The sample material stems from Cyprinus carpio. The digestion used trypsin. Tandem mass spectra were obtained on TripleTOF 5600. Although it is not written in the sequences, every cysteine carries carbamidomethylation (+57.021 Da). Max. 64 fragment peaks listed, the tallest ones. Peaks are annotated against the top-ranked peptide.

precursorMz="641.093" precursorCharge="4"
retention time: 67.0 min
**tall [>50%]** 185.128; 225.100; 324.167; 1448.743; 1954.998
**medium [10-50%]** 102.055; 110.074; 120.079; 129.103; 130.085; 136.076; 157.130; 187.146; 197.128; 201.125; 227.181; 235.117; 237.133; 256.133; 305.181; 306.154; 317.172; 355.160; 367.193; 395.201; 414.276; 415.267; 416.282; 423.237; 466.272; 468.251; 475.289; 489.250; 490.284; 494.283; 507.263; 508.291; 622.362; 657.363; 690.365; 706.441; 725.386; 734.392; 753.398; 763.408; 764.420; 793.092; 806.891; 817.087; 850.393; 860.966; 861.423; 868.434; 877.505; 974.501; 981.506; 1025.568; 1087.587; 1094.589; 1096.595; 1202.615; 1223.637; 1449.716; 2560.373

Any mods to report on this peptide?
None to report.

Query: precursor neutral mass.
The neutral mass is 2560.343 Da, from (m/z − 1.00728) × 4.

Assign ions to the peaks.
m/z 102.055: imm E
m/z 110.074: imm H
m/z 120.079: imm F
m/z 129.103: y1-H2O
m/z 130.085: y1-NH3
m/z 185.128: b2
m/z 201.125: y2-NH3
m/z 305.181: y3
m/z 306.154: internal VSH-H2O
m/z 324.167: internal VSH
m/z 355.160: internal PQE
m/z 423.237: internal VSHV
m/z 475.289: y5
m/z 490.284: b5-H2O
m/z 508.291: b5
m/z 622.362: y6
m/z 725.386: b14-H2O 2+
m/z 734.392: b14 2+
m/z 753.398: y7
m/z 793.092: y22 3+
m/z 860.966: y16 2+
m/z 868.434: y8
m/z 981.506: y9
m/z 1094.589: y10
m/z 1096.595: b11-NH3
m/z 1223.637: y11
m/z 1448.743: y13
m/z 1954.998: y18

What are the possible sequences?
LAVSHVPHSGKPQELLDMFGISAK - confident